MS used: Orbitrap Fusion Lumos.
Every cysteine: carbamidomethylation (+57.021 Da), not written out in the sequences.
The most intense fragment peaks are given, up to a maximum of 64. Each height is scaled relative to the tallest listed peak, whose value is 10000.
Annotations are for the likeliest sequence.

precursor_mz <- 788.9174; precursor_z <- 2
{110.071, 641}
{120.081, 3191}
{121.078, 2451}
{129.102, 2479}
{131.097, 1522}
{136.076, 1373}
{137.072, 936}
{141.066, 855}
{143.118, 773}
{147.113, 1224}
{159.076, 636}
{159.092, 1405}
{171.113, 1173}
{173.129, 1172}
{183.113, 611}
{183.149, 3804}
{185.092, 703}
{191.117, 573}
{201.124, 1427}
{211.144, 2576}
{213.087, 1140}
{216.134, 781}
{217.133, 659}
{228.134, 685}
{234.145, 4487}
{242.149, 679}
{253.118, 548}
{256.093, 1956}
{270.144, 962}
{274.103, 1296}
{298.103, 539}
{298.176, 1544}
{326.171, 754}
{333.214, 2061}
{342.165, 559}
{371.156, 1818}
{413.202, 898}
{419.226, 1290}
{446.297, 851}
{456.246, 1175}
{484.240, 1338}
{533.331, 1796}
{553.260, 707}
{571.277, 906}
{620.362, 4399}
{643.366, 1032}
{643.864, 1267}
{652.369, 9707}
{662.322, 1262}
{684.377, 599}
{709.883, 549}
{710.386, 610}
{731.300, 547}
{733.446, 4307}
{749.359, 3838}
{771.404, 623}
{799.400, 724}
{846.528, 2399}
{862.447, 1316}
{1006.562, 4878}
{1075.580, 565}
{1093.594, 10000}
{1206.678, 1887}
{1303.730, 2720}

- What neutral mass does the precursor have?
  Computed: 1575.820 Da. Method: (m/z − 1.00728) × 2.

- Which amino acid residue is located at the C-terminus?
  That is lysine (K).

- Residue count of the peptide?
  Residue count: 15.

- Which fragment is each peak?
  147.113 y1; 234.145 y2; 333.214 y3; 446.297 y4; 533.331 y5; 620.362 y6; 733.446 y7; 846.528 y8; 1006.562 y9; 1093.594 y10; 1206.678 y11; 1303.730 y12; 652.369 y12 2+; 709.883 y13 2+; 159.076 b2; 274.103 b3; 371.156 b4; 484.240 b5; 571.277 b6; 731.300 b7; 129.102 y1-H2O; 216.134 y2-H2O; 1075.580 y10-H2O; 643.366 y12-H2O 2+; 141.066 b2-H2O; 256.093 b3-H2O; 553.260 b6-H2O; 456.246 a5; 173.129 internal LS-CO; 183.113 internal LS-H2O; 183.149 internal PL-CO; 185.092 internal DP-CO; 201.124 internal LS; 211.144 internal PL; 213.087 internal DP; 298.176 internal PLS; 326.171 internal DPL; 413.202 internal SDPL; 684.377 internal PLSCLL; 643.864 y12-H2O 2+ iso1; 710.386 y13 2+ iso1

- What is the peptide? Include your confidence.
  1) ASDPLSCLLSSLVSK, 99%

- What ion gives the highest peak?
  m/z 1093.594: y10, the last 10 residues (SCLLSSLVSK), charge 1+.